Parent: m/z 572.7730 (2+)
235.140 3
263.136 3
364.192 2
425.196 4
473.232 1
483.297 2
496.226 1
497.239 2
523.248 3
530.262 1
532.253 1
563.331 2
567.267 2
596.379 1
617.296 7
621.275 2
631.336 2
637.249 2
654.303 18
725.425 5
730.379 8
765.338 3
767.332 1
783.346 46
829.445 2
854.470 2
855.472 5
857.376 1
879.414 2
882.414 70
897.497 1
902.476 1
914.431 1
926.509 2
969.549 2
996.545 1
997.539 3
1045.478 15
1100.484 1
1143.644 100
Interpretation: VYVESAAYDK
Match confidence: 0.99
Calculated mass: 1143.5448 Da
Precursor mass error: -11.7 ppm
Bonds covered: 7 of 9
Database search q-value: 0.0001
Protein: Probable electron transfer flavoprotein subunit alpha (PDIGIT_LOCUS7168, A0A9W4XJD6)
Residues: 92-101
Species: Periconia digitata
Cleavage: one end was not made by the enzyme
Fragment assignments: 425.20 is y3; 496.23 is y4; 567.27 is y5; 654.30 is y6; 783.35 is y7; 882.41 is y8; 1045.48 is y9; 523.25 is y9²⁺; 263.14 is b2; 765.34 is y7-H2O; 473.23 is b4-H2O; 235.14 is a2

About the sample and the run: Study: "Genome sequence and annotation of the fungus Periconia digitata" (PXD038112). Origin (species): Periconia digitata. Experimental condition: strain: Y3 (CNCM I-4278); material: mycelium. Protease used: trypsin. Instrument | timsTOF Pro.